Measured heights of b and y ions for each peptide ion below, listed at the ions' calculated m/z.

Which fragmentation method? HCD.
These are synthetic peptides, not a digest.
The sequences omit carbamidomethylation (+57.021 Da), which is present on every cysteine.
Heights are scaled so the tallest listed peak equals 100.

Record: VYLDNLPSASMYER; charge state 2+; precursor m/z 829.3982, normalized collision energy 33
mz 175.119 intens 5 = y1
mz 263.139 intens 16 = b2
mz 304.162 intens 1 = y2
mz 376.223 intens 2 = b3
mz 467.225 intens 2 = y3
mz 470.713 intens 2 = y8++
mz 491.250 intens 2 = b4
mz 598.265 intens 2 = y4
mz 605.293 intens 2 = b5
mz 685.297 intens 4 = y5
mz 718.377 intens 4 = b6
mz 756.334 intens 3 = y6
mz 843.367 intens 4 = y7
mz 940.419 intens 100 = y8
mz 1053.503 intens 7 = y9
mz 1167.546 intens 9 = y10
mz 1282.573 intens 12 = y11
mz 1395.657 intens 7 = y12

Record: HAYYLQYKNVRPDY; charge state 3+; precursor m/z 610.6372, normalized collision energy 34
mz 182.081 intens 6 = y1
mz 209.103 intens 100 = b2
mz 297.108 intens 3 = y2
mz 324.661 intens 5 = b5++
mz 325.169 intens 1 = y5++
mz 372.167 intens 40 = b3
mz 388.690 intens 1 = b6++
mz 394.161 intens 19 = y3
mz 446.238 intens 11 = y7++
mz 527.769 intens 5 = y8++
mz 535.230 intens 61 = b4
mz 550.262 intens 20 = y4
mz 591.291 intens 2 = b9++
mz 591.799 intens 3 = y9++
mz 648.314 intens 39 = b5
mz 649.330 intens 27 = y5
mz 718.875 intens 1 = b11++
mz 729.872 intens 8 = y11++
mz 763.373 intens 66 = y6
mz 776.373 intens 17 = b6
mz 811.404 intens 8 = y12++
mz 846.923 intens 10 = y13++
mz 891.468 intens 39 = y7
mz 939.436 intens 4 = b7
mz 1054.532 intens 33 = y8
mz 1182.590 intens 14 = y9
mz 1295.674 intens 7 = y10
mz 1458.738 intens 2 = y11

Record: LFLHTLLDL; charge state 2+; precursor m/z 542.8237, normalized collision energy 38
mz 132.102 intens 100 = y1
mz 247.129 intens 75 = y2
mz 261.160 intens 26 = b2
mz 374.244 intens 4 = b3
mz 511.303 intens 22 = b4
mz 612.350 intens 64 = b5
mz 725.434 intens 34 = b6
mz 824.488 intens 7 = y7
mz 838.519 intens 7 = b7
mz 953.545 intens 19 = b8

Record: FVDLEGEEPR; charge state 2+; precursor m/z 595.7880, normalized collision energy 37
mz 175.119 intens 10 = y1
mz 247.144 intens 25 = b2
mz 272.172 intens 76 = y2
mz 362.171 intens 37 = b3
mz 401.214 intens 13 = y3
mz 530.257 intens 4 = y4
mz 587.278 intens 61 = y5
mz 716.321 intens 40 = y6
mz 829.405 intens 40 = y7
mz 944.432 intens 100 = y8
mz 1043.500 intens 9 = y9

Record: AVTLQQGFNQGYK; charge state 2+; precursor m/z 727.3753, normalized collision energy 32
mz 147.113 intens 15 = y1
mz 171.113 intens 53 = b2
mz 272.160 intens 80 = b3
mz 310.176 intens 8 = y2
mz 367.198 intens 22 = y3
mz 385.245 intens 10 = b4
mz 495.256 intens 16 = y4
mz 513.303 intens 4 = b5
mz 535.257 intens 6 = y9++
mz 591.799 intens 3 = y10++
mz 609.299 intens 33 = y5
mz 642.323 intens 4 = y11++
mz 698.383 intens 1 = b7
mz 756.367 intens 17 = y6
mz 813.389 intens 100 = y7
mz 941.448 intens 60 = y8
mz 1069.506 intens 49 = y9
mz 1182.590 intens 20 = y10
mz 1283.638 intens 22 = y11